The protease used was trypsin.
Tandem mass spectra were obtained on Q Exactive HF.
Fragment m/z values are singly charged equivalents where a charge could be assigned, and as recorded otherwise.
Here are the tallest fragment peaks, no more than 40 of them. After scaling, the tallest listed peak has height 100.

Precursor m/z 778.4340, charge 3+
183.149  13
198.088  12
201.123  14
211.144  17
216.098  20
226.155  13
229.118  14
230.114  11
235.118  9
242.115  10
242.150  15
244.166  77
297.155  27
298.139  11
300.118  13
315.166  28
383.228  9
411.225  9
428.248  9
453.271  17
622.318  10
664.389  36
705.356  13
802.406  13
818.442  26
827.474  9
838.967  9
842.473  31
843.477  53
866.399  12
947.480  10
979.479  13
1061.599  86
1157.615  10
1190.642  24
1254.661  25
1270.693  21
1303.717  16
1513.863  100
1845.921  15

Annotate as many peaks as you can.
[(244.166, "y(2) +PK"), (1061.599, "y(9)"), (1190.642, "y(10) +E"), (1303.717, "y(11) +I"), (1513.863, "y(13) +PL"), (838.967, "y(14)++ +Y"), (216.098, "b(2) +QS"), (315.166, "b(3) +V"), (428.248, "b(4) +L"), (226.155, "y(2)-H2O"), (198.088, "b(2)-H2O"), (297.155, "b(3)-H2O"), (298.139, "b(3)-NH3"), (411.225, "b(4)-NH3"), (802.406, "b(7)-H2O"), (183.149, "internal-PL-CO"), (201.123, "internal-ID-CO"), (211.144, "internal-PL"), (229.118, "internal-ID"), (230.114, "internal-QT"), (235.118, "internal-PH"), (242.150, "internal-LQ"), (453.271, "internal-PLIE"), (705.356, "internal-PHIDEI")]

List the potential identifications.
QSVLQTYPLIEPHIDEILPK - 90%

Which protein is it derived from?
Translation machinery-associated protein 20 (BJF96_g7584, A0A2J8BWI0), residues 24 to 43.